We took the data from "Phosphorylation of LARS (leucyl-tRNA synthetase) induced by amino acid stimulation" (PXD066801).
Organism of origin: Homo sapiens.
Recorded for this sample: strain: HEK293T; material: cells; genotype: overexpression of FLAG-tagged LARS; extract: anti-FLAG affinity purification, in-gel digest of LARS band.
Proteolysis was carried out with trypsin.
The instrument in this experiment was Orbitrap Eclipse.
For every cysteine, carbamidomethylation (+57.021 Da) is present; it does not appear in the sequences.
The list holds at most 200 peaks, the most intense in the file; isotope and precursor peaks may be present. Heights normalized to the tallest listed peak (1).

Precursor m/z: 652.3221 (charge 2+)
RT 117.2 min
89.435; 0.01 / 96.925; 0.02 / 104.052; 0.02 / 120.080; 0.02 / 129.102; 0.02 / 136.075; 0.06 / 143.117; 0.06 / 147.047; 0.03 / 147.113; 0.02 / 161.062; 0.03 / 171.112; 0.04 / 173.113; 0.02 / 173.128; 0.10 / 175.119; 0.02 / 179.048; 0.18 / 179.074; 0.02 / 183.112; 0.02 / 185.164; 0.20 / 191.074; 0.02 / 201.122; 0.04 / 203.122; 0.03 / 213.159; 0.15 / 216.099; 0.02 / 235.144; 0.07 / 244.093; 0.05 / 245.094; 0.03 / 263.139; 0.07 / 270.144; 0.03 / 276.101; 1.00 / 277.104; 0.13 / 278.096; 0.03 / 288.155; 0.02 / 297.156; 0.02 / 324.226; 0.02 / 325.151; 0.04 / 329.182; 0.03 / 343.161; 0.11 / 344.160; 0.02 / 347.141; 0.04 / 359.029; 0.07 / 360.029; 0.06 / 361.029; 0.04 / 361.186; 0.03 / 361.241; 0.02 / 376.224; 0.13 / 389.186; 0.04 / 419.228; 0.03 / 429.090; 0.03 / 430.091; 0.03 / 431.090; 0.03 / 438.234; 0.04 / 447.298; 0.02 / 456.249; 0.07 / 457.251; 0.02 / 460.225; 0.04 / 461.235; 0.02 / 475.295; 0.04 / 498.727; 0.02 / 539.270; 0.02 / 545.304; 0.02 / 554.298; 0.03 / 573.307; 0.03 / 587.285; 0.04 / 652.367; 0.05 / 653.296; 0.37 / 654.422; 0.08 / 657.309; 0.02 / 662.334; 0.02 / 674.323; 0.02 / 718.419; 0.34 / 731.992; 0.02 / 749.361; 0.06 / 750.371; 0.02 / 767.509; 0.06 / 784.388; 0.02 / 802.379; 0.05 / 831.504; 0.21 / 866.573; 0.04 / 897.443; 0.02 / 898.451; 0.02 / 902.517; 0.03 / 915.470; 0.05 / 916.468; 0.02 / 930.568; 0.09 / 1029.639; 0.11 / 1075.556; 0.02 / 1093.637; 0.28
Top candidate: ENVIMSQILPC
ID confidence: 99%
Molecular formula: C55H94N14O18S2 | Matched intensity: 36% | Bond coverage: 9 of 10 | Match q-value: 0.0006 | Source protein: Serine/threonine-protein phosphatase 2A 65 kDa regulatory subunit A alpha isoform (PPP2R1A, P30153) | Position in protein: 319-329 | Protein's organism: Homo sapiens | Observed mass: 1302.630 Da
Fragment matches:
  179.048 y1
  276.101 y2
  389.186 y3
  244.093 b2
  343.161 b3
  456.249 b4
  587.285 b5
  674.323 b6
  802.379 b7
  915.470 b8
  325.151 b3-H2O
  438.234 b4-H2O
  897.443 b8-H2O
  216.099 a2
  324.226 int(ILP)
  329.182 int(SQI)
  347.141 int(MSQ)
  460.225 int(IMSQ)
  104.052 M immonium
  277.104 y2 isotope
  457.251 b4 isotope
  898.451 b8-H2O isotope
  916.468 b8 isotope